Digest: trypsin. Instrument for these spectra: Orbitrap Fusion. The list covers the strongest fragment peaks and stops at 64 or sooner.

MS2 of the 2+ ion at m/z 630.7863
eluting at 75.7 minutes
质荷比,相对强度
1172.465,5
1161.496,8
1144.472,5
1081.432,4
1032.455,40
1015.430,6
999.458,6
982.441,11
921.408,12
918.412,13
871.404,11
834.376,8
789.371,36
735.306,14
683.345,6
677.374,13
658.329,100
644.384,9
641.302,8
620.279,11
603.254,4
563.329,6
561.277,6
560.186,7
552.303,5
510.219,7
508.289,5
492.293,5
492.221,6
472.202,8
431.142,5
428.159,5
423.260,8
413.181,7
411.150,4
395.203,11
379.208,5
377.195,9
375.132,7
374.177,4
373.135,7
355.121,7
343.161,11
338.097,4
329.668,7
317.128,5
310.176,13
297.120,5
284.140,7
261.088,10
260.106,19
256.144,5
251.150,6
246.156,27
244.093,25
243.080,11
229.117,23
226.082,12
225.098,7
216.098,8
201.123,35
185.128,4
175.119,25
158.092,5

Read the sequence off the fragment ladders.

At charge 2+, a precursor m/z of 630.7863 gives a neutral mass of 1259.558 Da.

y ions, from the C-terminus, starting at water plus a proton (19.018):
y1 175.119: +156.101 = R
y2 246.156: +71.037 = A
y4 561.277: +315.121 = tentatively E + W, order unknown
y5 658.329: +97.052 = P
y6 789.371: +131.042 = M
y7 918.412: +129.041 = E
y8 1032.455: +114.043 = N
y9 1161.496: +129.041 = E
Mass difference, last y ion to MH+: 99.07 = V

Stepping through the b ions from the N-terminus, beginning from a proton (1.007):
b2 229.117: +228.110 = tentatively D + L/I, or E + V, or M + P, order unknown
b3 343.161: +114.044 = N
b4 472.202: +129.041 = E

So far the sequence reads VENEMP[315.121 Da]AR, with masses in place of the unread parts.

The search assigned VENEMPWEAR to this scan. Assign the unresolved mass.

WE accounts for the 315.121 gap (calc. 315.122).
Peptide mass: 1259.560 Da (calculated).

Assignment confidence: almost certain, 99%
Labelled peaks: 158.092 [y1-17]; 175.119 [y1]; 201.123 [a2]; 216.098 [internal EN-28]; 226.082 [internal EN-18]; 229.117 [b2]; 243.080 [internal EM-18]; 244.093 [internal EN]; 246.156 [y2]; 256.144 [internal PW-28]; 261.088 [internal EM]; 284.140 [internal PW]; 329.668 [y5(2+)]; 343.161 [b3]; 355.121 [internal ENE-18]; 373.135 [internal ENE]; 375.132 [internal NEM]; 413.181 [internal PWE]; 472.202 [b4]; 561.277 [y4]; 641.302 [y5-17]; 658.329 [y5]; 789.371 [y6]; 918.412 [y7]; 1032.455 [y8]; 1144.472 [y9-17]; 1161.496 [y9]